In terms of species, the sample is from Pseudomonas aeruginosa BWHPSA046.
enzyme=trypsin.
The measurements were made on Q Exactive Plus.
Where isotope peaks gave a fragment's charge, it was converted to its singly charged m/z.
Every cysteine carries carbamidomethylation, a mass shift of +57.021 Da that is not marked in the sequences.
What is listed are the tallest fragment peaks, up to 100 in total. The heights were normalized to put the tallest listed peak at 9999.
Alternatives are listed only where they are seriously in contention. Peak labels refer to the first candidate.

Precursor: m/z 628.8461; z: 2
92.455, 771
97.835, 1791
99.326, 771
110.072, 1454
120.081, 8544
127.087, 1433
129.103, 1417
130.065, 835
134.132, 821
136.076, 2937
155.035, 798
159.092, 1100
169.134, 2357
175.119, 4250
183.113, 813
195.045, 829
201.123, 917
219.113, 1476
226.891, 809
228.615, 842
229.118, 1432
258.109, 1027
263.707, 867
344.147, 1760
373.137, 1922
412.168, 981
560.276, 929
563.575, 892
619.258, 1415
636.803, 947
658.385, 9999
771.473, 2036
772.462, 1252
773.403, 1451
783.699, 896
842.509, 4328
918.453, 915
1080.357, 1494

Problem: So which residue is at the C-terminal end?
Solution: Residue: arginine (R).

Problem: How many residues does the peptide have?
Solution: Number of residues: 12.

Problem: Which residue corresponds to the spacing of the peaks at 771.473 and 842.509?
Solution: Taking the difference yields 71.036, in agreement with alanine (A), residue mass 71.037.

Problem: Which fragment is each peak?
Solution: 175.119: y1 +R, 658.385: y6, 771.473: y7 +L, 842.509: y8 +A, 229.118: b2 +LD, 344.147: b3 +D, 201.123: a2, 258.109: int(DAA), 373.137: int(DDAA)

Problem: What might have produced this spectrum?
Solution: LDDAALGALLER (secure)

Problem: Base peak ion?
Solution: The signal at m/z 658.385 corresponds to y6, namely the last 6 residues (GALLER), charge 1+.

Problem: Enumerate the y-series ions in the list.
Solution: y1, y6, y7 and y8.

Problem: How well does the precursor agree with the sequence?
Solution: The deviation from the calculated m/z of 628.8459 is +0.3 ppm.

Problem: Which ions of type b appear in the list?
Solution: b2 and b3.